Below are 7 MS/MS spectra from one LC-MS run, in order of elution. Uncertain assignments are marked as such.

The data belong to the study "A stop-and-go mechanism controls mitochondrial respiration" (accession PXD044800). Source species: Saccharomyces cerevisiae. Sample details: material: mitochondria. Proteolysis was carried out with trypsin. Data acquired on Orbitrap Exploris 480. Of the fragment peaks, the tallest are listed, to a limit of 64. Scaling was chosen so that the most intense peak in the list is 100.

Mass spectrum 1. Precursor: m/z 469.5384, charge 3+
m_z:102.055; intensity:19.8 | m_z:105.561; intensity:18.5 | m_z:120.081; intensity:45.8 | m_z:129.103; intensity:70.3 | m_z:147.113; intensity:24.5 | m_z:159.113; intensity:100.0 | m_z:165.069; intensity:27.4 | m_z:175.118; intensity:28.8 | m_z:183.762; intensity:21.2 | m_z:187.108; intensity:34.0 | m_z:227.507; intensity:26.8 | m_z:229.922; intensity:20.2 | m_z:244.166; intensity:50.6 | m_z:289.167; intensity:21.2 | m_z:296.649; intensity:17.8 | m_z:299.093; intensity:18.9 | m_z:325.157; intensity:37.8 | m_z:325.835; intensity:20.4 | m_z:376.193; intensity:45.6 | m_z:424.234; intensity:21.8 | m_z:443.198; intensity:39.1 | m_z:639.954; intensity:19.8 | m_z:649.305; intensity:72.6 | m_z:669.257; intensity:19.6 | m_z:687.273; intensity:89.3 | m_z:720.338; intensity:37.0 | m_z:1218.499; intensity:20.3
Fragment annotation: b6+ (687.273), y6+ (649.305), Imm-F (120.081), y3+ (376.193), b4+ (443.198), y6++ (325.157), y7+ (720.338), y1+ (175.118), y2+ (289.167), Imm-E (102.055), b6-H2O+ (669.257), y5++ (296.649)
Sequences that fit:
* NRGDEDAGS[-18.0106]FSNR (0.85)
PTMs: dehydration on S9; Monoisotopic mass: 1405.5971 Da; Share of listed intensity explained: 49%; Protein match: Large ribosomal subunit protein uL22m (MRPL22, P53881); Location: 55-67; Organism: Saccharomyces cerevisiae; Measured neutral mass: 1405.593 Da

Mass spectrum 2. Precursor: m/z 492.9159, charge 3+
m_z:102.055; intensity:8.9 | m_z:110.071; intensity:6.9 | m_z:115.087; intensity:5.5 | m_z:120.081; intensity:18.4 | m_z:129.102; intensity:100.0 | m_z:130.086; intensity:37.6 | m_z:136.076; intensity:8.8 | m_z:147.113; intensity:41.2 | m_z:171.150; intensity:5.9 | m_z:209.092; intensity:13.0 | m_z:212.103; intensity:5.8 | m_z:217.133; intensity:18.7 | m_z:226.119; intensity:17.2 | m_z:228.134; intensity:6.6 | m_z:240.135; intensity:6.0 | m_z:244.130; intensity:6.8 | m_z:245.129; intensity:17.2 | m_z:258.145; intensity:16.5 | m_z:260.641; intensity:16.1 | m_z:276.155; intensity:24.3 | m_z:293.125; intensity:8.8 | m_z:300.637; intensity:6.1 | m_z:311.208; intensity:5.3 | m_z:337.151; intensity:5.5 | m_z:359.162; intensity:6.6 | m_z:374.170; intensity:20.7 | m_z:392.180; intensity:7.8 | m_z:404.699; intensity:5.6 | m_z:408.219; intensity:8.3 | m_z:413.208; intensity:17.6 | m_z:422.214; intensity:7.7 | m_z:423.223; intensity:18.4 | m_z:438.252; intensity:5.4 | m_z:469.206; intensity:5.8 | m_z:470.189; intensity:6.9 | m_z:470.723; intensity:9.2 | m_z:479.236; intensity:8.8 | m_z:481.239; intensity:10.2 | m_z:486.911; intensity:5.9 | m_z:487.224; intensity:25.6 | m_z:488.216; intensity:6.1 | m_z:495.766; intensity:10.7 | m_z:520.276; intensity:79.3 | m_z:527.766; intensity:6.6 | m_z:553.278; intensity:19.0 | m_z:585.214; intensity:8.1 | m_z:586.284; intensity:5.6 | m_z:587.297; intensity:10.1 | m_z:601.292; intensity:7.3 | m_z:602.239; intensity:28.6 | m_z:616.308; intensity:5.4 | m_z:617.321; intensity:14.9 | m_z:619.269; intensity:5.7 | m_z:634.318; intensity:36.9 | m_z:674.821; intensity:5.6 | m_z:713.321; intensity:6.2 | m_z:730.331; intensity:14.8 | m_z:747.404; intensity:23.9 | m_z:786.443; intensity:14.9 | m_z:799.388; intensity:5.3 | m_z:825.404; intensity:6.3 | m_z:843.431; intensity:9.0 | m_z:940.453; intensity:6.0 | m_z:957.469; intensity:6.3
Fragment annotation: y1-H2O+ (129.102), y4+ (520.276), y1+ (147.113), y1-NH3+ (130.086), y5+ (634.318), b5+ (602.239), y2+ (276.155), y6+ (747.404), int(PFE) (374.170), y9++ (553.278), int(PF-CO) (217.133), y3+ (423.223), Imm-F (120.081), b7-H2O++ (413.208), int(PF) (245.129), y2-H2O+ (258.145), y4++ (260.641), y10++ (617.321), b6+ (730.331), y8++ (495.766), b8-NH3++ (470.723), b7+ (843.431), a1+ (102.055), b8++ (479.236), b5-NH3+ (585.214), b7++ (422.214), b10++ (601.292), b4-NH3+ (470.189), int(KD) (244.130), b9++ (527.766), int(LN) (228.134), b7-H2O+ (825.404), b8+ (957.469), int(NPFE) (488.216), precursor-H2O+++ (486.911), int(NP) (212.103), b4-H2O+ (469.206), y7++ (438.252), y5-H2O+ (616.308)
Sequences that fit:
* [+27.9949]-TNKDDKLNPFEK (0.85)
PTMs: formylation on the N-terminus; Monoisotopic mass: 1475.7256 Da; Share of listed intensity explained: 77%; Protein match: Citrate/oxoglutarate carrier protein (YHM2, Q04013); Location: 207-218; Organism: Saccharomyces cerevisiae; Measured neutral mass: 1475.726 Da

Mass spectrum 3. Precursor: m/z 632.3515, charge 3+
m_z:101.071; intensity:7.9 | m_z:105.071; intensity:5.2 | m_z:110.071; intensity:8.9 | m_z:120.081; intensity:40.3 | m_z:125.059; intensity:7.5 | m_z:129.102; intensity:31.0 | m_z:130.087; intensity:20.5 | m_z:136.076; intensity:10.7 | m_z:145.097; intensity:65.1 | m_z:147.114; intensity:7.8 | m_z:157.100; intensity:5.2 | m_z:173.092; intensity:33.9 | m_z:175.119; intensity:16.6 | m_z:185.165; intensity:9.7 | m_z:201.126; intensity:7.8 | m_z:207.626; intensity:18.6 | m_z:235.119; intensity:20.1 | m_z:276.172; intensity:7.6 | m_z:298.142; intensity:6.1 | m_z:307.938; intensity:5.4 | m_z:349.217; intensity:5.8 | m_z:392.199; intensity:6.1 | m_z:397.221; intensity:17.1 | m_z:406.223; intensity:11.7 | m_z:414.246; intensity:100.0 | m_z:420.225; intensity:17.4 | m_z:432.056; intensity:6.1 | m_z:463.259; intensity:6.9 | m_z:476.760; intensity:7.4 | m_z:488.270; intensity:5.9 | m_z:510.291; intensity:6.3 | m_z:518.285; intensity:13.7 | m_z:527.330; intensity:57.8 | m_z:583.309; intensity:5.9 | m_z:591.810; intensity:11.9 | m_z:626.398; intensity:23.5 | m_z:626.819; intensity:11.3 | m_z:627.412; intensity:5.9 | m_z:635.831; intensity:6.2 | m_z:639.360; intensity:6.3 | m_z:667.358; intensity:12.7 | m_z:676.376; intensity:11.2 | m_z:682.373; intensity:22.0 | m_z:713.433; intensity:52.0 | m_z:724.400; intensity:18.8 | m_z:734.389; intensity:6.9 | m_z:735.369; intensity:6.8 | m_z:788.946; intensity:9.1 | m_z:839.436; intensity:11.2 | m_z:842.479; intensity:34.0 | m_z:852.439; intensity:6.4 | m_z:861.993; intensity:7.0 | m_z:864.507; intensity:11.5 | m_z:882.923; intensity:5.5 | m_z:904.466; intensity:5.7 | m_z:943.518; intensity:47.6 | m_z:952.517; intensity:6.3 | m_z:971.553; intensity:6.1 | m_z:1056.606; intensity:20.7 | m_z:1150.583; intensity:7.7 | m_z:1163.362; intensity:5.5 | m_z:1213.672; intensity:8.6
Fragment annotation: y4+ (414.246), a2+ (145.097), y5+ (527.330), y7+ (713.433), y9+ (943.518), Imm-F (120.081), y8+ (842.479), b2+ (173.092), y6+ (626.398), y10+ (1056.606), int(PH) (235.119), y4++ (207.626), b7++ (420.225), y4-NH3+ (397.221), y1+ (175.119), b9-H2O++ (518.285), b10++ (591.810), b11-NH3++ (626.819), b7+ (839.436), Imm-H (110.071), b8++ (476.760), y15++ (861.993), y9-H2O++ (463.259), b8+ (952.517)
Sequences that fit:
* TAFK[+14.0157]PHE[+14.0157]LTESVLPAAR (0.40)
Measured neutral mass: 1894.033 Da

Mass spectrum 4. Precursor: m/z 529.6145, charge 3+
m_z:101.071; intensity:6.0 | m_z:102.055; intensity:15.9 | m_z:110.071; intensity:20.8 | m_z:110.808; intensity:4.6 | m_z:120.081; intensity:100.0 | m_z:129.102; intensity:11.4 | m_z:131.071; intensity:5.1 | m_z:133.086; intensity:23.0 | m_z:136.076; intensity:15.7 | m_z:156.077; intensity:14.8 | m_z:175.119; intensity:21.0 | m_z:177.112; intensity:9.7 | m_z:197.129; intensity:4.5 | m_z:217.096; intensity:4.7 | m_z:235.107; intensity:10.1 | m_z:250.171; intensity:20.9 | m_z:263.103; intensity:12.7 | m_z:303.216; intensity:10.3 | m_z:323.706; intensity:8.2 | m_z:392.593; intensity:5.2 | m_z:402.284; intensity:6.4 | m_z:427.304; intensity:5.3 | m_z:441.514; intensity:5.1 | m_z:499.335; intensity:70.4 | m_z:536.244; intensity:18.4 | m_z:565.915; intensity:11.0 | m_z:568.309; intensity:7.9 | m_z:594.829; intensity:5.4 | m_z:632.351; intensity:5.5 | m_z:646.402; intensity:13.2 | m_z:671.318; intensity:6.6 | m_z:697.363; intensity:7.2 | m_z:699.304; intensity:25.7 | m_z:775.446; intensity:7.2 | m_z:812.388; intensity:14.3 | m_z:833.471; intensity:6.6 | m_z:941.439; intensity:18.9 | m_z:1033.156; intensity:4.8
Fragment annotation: Imm-F (120.081), y4+ (499.335), b5+ (699.304), y1+ (175.119), y4++ (250.171), Imm-H (110.071), b7+ (941.439), b4+ (536.244), Imm-E (102.055), Imm-Y (136.076), b6+ (812.388), y5+ (646.402), y2+ (303.216), y5++ (323.706), y6+ (775.446), a5+ (671.318), y3+ (402.284), Imm-Q (101.071), y9++ (594.829), int(PV) (197.129)
Sequences that fit:
* [+27.9949]-ELQHYIEFPVKR (0.85)
PTMs: formylation on the N-terminus; Monoisotopic mass: 1585.8253 Da; Share of listed intensity explained: 73%; Protein match: Glycerol-3-phosphate dehydrogenase, mitochondrial (GUT2, P32191); Location: 397-408; Organism: Saccharomyces cerevisiae; Measured neutral mass: 1585.822 Da

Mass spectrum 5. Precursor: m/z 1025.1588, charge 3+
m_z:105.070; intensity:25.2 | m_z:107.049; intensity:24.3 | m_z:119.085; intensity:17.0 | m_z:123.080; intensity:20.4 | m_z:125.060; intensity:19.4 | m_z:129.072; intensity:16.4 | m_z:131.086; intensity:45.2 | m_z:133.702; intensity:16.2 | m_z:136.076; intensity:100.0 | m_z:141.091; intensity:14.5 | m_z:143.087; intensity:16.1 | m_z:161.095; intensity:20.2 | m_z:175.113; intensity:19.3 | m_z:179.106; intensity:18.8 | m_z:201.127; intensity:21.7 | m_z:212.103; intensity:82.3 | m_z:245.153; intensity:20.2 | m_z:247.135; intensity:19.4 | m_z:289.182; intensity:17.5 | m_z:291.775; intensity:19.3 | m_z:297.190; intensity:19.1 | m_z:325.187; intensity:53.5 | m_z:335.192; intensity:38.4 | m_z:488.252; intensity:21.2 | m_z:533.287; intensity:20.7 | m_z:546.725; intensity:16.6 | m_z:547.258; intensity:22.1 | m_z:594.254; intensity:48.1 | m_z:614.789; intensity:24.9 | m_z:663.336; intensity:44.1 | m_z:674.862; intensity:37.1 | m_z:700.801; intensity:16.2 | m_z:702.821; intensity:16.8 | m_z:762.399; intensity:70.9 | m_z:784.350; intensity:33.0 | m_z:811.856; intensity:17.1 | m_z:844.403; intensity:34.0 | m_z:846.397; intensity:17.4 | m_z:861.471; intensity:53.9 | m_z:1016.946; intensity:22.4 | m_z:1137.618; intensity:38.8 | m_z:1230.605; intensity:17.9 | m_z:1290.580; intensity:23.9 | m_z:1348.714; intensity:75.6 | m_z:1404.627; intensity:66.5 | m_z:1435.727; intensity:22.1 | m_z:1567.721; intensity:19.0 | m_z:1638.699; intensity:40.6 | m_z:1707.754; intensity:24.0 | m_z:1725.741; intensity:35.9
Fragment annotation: none
Sequences that fit: no confident match
Measured neutral mass: 3072.455 Da

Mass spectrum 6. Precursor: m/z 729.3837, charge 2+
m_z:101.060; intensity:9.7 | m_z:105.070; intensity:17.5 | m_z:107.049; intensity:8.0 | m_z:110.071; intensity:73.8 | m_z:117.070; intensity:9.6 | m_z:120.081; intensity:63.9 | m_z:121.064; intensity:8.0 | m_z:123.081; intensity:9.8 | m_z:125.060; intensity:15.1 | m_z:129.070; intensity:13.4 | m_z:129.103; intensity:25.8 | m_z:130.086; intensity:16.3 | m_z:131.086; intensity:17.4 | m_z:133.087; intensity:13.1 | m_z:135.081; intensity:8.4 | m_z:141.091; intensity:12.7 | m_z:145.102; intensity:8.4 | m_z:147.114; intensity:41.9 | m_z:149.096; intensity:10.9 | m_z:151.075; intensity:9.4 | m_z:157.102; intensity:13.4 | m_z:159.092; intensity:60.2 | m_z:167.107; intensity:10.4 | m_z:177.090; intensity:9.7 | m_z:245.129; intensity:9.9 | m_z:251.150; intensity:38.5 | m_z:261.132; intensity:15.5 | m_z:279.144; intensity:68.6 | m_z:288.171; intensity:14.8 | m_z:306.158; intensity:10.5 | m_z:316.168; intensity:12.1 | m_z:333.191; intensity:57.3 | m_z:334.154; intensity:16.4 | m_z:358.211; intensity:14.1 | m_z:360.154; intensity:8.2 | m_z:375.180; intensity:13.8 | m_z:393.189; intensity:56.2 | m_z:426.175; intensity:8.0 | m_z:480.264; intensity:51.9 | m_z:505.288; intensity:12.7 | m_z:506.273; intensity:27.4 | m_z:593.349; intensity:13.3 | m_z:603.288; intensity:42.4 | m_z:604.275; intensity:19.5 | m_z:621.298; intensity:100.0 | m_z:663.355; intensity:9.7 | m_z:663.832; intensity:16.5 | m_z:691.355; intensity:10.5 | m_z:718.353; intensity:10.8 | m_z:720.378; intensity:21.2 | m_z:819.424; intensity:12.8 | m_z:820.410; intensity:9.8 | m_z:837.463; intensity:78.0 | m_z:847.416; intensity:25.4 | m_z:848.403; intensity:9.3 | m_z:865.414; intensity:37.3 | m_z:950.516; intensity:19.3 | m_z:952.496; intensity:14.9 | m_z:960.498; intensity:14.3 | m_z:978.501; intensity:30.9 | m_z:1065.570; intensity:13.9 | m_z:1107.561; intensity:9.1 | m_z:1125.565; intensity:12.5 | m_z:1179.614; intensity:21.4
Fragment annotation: b5+ (621.298), y6+ (837.463), Imm-H (110.071), b2+ (279.144), Imm-F (120.081), Imm-W (159.092), y2+ (333.191), b3+ (393.189), y3+ (480.264), b5-H2O+ (603.288), y1+ (147.114), a2+ (251.150), b7+ (865.414), b8+ (978.501), b4+ (506.273), y1-H2O+ (129.103), b7-H2O+ (847.416), y9+ (1179.614), precursor-H2O++ (720.378), b5-NH3+ (604.275), int(FW) (334.154), y1-NH3+ (130.086), b2-H2O+ (261.132), y7+ (952.496), b8-H2O+ (960.498), int(PFI) (358.211), y8+ (1065.570), b3-H2O+ (375.180), y4+ (593.349), b9+ (1125.565), y2-NH3+ (316.168), b6+ (718.353), int(FW-CO) (306.158), int(PFIFW) (691.355), int(PF) (245.129), b7-NH3+ (848.403), b9-H2O+ (1107.561), int(DPF) (360.154)
Sequences that fit:
* [+27.9949]-LHNLDPFIFWK (0.85)
PTMs: formylation on the N-terminus; Monoisotopic mass: 1456.7503 Da; Share of listed intensity explained: 79%; Protein match: Large ribosomal subunit protein mL57 (MRPL15, P36523); Location: 165-175; Organism: Saccharomyces cerevisiae; Measured neutral mass: 1456.753 Da

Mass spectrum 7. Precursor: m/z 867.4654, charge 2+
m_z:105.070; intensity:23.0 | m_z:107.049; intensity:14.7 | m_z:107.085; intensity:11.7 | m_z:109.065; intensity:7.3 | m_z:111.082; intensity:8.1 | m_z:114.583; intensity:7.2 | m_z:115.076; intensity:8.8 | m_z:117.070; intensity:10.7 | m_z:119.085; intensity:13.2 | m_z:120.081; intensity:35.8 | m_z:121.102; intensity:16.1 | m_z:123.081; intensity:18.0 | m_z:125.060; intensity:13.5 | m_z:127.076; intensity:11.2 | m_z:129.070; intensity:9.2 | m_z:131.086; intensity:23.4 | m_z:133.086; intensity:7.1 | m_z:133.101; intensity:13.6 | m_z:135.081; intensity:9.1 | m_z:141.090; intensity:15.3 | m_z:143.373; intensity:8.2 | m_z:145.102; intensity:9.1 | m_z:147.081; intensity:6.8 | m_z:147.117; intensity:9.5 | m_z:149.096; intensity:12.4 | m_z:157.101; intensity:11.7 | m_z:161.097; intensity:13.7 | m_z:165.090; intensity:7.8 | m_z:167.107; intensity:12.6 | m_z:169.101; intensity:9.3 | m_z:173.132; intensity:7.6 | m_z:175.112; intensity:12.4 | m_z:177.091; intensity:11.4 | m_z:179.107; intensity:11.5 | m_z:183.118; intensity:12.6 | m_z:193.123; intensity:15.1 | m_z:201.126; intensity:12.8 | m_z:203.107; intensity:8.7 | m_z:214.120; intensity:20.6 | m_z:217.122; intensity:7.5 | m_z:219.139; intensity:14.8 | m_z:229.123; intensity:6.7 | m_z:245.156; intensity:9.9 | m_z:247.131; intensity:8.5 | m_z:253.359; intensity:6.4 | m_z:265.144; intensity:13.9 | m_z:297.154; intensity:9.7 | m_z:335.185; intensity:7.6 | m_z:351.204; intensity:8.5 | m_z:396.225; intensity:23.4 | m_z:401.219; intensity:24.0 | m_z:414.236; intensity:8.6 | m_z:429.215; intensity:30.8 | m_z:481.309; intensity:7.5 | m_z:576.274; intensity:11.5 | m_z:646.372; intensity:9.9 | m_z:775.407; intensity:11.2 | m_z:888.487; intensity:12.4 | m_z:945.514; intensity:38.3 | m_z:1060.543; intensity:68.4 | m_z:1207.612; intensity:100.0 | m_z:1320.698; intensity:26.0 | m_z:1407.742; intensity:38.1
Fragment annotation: y10+ (1207.612), y9+ (1060.543), y8+ (945.514), y12+ (1407.742), Imm-F (120.081), y11+ (1320.698), int(TIW) (401.219), b5-H2O+ (396.225), b3+ (214.120), y7+ (888.487), y6+ (775.407), y5+ (646.372), b5+ (414.236)
Sequences that fit:
* GGVLSLFN[+0.9840]GLEATIWR (0.99)
PTMs: deamidation on N8; Monoisotopic mass: 1732.9148 Da; Share of listed intensity explained: 42%; Protein match: Mitochondrial 2-oxodicarboxylate carrier 1 (ODC1, Q03028); Location: 171-186; Organism: Saccharomyces cerevisiae; Measured neutral mass: 1732.916 Da